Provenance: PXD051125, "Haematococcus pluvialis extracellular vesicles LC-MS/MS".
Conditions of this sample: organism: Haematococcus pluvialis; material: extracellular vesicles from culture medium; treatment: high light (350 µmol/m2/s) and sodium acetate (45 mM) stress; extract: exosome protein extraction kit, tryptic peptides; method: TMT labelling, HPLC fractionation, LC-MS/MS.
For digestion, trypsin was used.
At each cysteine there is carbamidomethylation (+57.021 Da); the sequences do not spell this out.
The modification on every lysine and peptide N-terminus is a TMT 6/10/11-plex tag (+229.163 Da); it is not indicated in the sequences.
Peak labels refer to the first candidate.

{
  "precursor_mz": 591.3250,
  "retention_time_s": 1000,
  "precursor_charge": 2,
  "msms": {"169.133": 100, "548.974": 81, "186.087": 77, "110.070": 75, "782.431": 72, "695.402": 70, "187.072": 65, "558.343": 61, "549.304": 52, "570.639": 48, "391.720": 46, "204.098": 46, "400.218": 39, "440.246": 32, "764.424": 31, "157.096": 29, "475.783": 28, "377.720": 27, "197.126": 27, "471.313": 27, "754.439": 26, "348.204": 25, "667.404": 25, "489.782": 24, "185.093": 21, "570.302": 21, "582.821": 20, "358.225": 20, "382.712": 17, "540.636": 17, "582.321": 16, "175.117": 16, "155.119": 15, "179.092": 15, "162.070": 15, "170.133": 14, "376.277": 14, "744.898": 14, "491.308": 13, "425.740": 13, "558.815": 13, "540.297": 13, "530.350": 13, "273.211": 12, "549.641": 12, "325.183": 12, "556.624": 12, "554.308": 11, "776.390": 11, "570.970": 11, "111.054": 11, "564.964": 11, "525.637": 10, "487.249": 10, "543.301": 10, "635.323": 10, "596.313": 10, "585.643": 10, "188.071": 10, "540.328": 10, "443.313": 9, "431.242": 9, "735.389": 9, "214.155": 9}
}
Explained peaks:
204.098 → y2 +QG
400.218 → y4 +PV
487.249 → y5 +S
358.225 → b2 +AG
471.313 → b3 +L
558.343 → b4 +S
695.402 → b5 +H
348.204 → b5++
782.431 → b6 +S
391.720 → b6++
440.246 → b7++ +P
489.782 → b8++ +V
186.087 → y2-H2O
187.072 → y2-NH3
540.328 → b4-H2O
764.424 → b6-H2O
382.712 → b6-H2O++
431.242 → b7-H2O++
273.211 → a1
443.313 → a3
530.350 → a4
667.404 → a5
754.439 → a6
582.321 → parent-H2O++
157.096 → internal-SP-CO
169.133 → internal-PV-CO
185.093 → internal-SP
197.126 → internal-PV
110.070 → imm H
582.821 → parent-H2O++ isotope
Plausible peptides:
1) AGLSHSPVQG [0.99]
Calculated mass: 1180.6403 Da | Precursor error: -4.1 ppm | Cleavages seen: 7 of 9 | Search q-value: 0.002 | Precursor neutral mass: 1180.635 Da | Residues the ladder does not order: A1-G2, Q9-G10